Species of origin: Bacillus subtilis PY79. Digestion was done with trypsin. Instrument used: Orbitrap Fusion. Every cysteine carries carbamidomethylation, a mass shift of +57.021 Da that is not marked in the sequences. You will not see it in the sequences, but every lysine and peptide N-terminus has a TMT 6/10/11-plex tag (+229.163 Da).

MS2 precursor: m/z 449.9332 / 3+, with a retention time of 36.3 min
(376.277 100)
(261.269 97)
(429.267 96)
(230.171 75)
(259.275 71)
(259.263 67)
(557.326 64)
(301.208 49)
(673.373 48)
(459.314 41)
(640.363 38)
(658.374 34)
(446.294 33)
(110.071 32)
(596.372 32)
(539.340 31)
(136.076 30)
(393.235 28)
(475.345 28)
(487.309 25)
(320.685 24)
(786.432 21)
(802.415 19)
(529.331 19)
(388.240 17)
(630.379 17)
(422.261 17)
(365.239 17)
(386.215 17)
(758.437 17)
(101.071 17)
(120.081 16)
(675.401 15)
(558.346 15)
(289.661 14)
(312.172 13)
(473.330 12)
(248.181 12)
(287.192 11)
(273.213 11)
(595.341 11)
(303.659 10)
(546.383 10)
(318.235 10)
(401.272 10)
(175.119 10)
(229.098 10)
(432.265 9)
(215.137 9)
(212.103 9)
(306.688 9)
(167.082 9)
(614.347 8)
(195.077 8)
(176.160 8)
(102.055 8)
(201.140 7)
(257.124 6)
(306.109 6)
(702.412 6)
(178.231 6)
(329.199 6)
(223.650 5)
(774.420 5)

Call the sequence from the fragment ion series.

The 3+ precursor at m/z 449.9332 corresponds to a neutral mass of 1346.778 Da.

The y series goes from the C-terminus, and its starting value is water plus a proton (19.018):
y1 376.277: +357.259 = K(+229.16)
y2 475.345: +99.068 = V
y3 546.383: +71.038 = A
Last y -> MH+ (whole peptide): 801.40 = residues not identified by this step

b ions in order from the N-terminus, measured from a proton (1.007):
b1 301.208: +300.201 = A with the terminal +229.16
b2 388.240: +87.032 = S
b3 487.309: +99.069 = V
b4 558.346: +71.037 = A
b5 673.373: +115.027 = D
b6 802.415: +129.042 = E
How far from the last b ion to MH+ minus water? 527.36 = residues not identified by this step

The sequence assigned to this spectrum is ASVADEAVK, and its computed mass is 1346.781 Da.

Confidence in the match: high, 99%
Peak annotations:
376.277	y(1)
230.171	whole tag
301.208	b(1)
673.373	b(5)
459.314	a(3)
475.345	y(2)
487.309	b(3)
802.415	b(6)
388.240	b(2)
558.346	b(4)
273.213	a(1)
546.383	y(3)
102.055	Imm-E
774.420	a(6)